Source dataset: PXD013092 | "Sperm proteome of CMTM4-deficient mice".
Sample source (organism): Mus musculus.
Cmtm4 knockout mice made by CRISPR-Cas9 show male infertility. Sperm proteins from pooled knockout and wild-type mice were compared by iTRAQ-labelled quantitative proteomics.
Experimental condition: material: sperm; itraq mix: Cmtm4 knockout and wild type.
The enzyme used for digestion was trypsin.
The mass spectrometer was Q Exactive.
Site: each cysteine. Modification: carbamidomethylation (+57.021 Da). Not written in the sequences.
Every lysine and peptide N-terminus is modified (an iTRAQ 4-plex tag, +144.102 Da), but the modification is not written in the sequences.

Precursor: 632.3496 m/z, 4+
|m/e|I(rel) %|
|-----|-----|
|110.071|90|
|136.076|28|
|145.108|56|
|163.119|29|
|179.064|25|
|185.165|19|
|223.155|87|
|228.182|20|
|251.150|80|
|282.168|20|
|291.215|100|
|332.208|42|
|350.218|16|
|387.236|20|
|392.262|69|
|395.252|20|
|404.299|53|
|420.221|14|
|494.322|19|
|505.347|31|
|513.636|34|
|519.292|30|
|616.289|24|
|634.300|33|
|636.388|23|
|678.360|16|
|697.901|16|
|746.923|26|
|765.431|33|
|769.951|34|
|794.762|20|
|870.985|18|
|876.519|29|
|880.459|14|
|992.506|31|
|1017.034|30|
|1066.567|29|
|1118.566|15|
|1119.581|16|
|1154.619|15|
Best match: HLVYESDKNKDEMLTK (0.99)
Precursor error: +1.8 ppm; Bond coverage: 11 of 15; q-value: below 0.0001; From protein: Reticulocalbin-1 (Rcn1, Q05186); Residues: 281-296; Observed mass: 2525.369 Da; Residues whose order the peaks leave open: Y4-E5, S6-D7, K8-K10
Explained peaks:
291.215	y1
392.262	y2
505.347	y3
636.388	y4
765.431	y5
880.459	y6
769.951	y9++
513.636	y9+++
870.985	y11++
1017.034	y13++
678.360	y13+++
1066.567	y14++
282.168	b1
395.252	b2
494.322	b3
110.071	imm H
136.076	imm Y
145.108	whole tag